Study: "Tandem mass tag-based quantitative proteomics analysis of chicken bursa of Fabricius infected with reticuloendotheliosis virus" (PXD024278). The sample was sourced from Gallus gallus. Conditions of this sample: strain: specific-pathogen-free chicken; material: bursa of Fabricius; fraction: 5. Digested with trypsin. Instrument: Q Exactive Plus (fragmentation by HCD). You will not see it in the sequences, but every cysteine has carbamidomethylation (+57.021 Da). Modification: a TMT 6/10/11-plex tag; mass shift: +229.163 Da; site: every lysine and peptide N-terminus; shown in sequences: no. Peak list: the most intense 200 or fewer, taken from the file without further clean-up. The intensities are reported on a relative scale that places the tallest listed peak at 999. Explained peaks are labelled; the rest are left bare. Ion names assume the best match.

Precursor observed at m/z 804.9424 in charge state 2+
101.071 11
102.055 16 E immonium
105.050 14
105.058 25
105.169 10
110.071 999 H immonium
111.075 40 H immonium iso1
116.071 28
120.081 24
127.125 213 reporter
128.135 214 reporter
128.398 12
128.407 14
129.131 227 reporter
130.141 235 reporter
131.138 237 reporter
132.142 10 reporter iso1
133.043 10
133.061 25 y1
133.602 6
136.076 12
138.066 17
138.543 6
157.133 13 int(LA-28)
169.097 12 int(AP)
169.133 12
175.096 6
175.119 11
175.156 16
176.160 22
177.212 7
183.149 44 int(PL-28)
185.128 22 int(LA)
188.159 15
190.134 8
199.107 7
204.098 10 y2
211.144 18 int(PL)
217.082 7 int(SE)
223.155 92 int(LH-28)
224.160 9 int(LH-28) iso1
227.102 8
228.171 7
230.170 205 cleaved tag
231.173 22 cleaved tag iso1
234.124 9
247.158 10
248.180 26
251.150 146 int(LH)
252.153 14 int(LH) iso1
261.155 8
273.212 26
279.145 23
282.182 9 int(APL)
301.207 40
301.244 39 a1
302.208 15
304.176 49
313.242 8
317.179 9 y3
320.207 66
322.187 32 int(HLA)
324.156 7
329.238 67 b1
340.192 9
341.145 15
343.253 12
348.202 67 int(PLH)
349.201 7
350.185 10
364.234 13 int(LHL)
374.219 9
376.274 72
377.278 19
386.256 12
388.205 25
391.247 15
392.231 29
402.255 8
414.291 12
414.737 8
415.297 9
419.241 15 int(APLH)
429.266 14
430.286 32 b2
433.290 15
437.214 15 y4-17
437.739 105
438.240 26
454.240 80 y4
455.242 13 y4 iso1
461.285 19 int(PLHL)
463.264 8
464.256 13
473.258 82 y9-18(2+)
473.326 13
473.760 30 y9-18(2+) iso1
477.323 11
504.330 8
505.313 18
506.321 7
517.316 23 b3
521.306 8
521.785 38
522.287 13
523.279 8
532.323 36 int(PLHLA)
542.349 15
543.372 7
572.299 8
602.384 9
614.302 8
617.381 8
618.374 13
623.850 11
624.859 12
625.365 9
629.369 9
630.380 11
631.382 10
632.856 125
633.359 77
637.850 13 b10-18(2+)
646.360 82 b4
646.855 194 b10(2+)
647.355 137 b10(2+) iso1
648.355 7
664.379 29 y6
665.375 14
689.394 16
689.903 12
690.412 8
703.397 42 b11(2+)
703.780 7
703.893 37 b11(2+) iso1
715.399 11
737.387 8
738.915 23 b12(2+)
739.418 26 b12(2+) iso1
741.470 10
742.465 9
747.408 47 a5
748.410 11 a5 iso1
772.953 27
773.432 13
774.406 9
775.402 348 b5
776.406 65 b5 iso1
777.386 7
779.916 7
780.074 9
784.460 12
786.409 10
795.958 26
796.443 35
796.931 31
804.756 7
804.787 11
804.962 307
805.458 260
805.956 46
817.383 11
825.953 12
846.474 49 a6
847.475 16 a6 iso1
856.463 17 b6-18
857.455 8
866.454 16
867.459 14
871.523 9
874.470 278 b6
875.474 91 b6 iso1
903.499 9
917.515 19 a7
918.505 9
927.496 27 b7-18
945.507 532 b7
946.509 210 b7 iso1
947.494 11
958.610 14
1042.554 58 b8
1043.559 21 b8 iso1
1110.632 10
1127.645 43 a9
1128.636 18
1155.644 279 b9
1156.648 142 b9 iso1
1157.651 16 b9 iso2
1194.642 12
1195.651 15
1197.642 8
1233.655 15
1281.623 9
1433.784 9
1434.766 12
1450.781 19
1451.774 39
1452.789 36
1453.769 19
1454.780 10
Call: VTSEEVAPLHLAN
Match confidence: high
PTMs: only the fixed ones; Calculated mass: 1607.8722 Da; Mass error: -1.2 ppm; Matched intensity: 69%; Bonds covered: 12 of 12; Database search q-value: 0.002; Measured neutral mass: 1607.870 Da; Peptide ends: one end was not made by the enzyme; Order taken from the database: none